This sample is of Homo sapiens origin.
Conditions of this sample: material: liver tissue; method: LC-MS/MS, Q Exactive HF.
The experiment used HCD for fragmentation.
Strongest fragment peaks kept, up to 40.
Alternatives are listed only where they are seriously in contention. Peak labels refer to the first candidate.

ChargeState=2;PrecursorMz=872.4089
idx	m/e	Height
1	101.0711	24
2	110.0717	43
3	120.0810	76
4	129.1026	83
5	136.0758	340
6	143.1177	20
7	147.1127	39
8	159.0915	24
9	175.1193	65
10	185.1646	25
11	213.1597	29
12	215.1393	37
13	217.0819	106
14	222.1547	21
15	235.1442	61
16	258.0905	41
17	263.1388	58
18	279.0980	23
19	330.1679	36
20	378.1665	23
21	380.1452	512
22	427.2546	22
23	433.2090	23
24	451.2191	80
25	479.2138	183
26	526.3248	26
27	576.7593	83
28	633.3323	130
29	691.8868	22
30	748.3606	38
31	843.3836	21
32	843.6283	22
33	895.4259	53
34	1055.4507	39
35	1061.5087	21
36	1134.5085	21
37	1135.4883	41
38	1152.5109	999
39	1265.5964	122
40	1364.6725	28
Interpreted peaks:
120.0810	F immonium
136.0758	Y immonium
175.1193	y1
185.1646	VI-CO internal
213.1597	VI internal
217.0819	b2
235.1442	YV-CO internal
258.0905	PC[Carbamidomethyl] internal
263.1388	YV internal
279.0980	DY internal
378.1665	DYV internal
380.1452	b3
451.2191	a4
479.2138	b4
576.7593	y10²⁺
633.3323	y6
748.3606	y7
895.4259	y8
1055.4507	y9
1134.5085	y10-H2O
1135.4883	y10-NH3
1152.5109	y10
1265.5964	y11
1364.6725	y12
Peptide: TDYVIPC[Carbamidomethyl]FDSVNSAR, good
Modified residues: carbamidomethylation on C7
Elemental formula: C75H114N20O26S
Calculated mass: 1742.7934 Da
Error: +5.7 ppm
Matched intensity: 87%
Protein: Leucine-rich PPR motif-containing protein, mitochondrial (LRPPRC, P42704)
Organism: Homo sapiens
Measured neutral mass: 1742.803 Da
Order not fixed by the main ion series: T1-D2, S10-A14